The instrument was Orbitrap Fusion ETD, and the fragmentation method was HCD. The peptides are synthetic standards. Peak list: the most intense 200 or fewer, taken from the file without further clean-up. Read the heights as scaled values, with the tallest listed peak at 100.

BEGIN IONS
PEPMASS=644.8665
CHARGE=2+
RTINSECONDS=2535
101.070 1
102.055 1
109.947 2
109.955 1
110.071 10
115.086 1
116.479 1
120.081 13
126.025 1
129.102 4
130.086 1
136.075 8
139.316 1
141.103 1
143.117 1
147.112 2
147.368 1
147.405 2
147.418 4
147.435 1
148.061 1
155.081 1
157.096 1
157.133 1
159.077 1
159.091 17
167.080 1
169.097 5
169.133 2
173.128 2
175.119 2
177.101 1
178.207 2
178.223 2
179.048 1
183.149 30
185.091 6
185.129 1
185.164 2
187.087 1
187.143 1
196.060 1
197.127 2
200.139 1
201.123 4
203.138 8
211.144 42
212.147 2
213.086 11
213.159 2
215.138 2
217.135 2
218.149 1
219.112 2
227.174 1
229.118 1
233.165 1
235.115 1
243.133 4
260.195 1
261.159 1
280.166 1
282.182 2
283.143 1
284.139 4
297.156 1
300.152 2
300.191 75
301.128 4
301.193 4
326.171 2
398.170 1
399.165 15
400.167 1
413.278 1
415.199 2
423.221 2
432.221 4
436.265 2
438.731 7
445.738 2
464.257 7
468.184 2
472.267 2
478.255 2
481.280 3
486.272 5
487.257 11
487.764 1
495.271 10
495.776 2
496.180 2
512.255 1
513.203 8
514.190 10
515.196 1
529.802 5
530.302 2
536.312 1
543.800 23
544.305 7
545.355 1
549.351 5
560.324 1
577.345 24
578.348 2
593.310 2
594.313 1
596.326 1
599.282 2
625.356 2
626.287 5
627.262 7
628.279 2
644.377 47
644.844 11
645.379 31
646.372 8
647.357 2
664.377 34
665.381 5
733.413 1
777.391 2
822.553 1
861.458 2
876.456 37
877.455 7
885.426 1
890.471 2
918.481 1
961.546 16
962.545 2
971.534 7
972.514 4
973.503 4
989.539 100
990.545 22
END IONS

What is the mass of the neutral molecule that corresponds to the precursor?
1287.718 Da, calculated as (m/z − 1.00728) × 2.

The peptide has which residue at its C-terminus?
A = alanine.

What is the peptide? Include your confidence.
- VLNHLSPDLPLA (almost certain)

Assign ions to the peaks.
989.539 [b9] | 300.191 [y3] | 211.144 [int(LP)] | 876.456 [b8] | 664.377 [b6] | 183.149 [int(LP-CO)] | 577.345 [b5] | 543.800 [b10++] | 990.545 [b9 iso1] | 961.546 [a9] | 213.086 [int(PD)] | 495.271 [b9++] | 110.071 [imm H] | 203.138 [y2] | 544.305 [b10++ iso1] | 464.257 [b4] | 971.534 [b9-H2O] | 438.731 [b8++] | 877.455 [b8 iso1] | 185.091 [int(SP)] | 665.381 [b6 iso1] | 486.272 [b9-H2O++] | 549.351 [a5] | 972.514 [b9-NH3] | 973.503 [b9-NH3 iso1] | 301.193 [y3 iso1] | 201.123 [int(LS)] | 326.171 [int(PDL)] | 625.356 [y6] | 495.776 [b9++ iso1] | 423.221 [int(PDLP)] | 436.265 [a4] | 212.147 [int(LP) iso1] | 173.128 [int(LS-CO)] | 185.164 [a2] | 282.182 [y3-H2O] | 962.545 [a9 iso1] | 213.159 [b2] | 578.348 [b5 iso1] | 647.357 [b6-NH3] | 560.324 [b5-NH3] | 185.129 [y2-H2O] | 413.278 [y4] | 229.118 [int(DL)] | 536.312 [int(PDLPL)] | 157.096 [int(SP-CO)] | 167.080 [int(SP-H2O)]

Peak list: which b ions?
b2, b4, b5, b6, b8, b9 and b10.

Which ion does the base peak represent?
The annotation at m/z 989.539 is b9, which stands for the first 9 residues (VLNHLSPDL), charge 1+.

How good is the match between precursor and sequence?
Theoretical m/z 644.8666; mass error -0.2 ppm.

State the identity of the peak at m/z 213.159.
The ion b2 accounts for m/z 213.159: the first 2 residues (VL), charge 1+.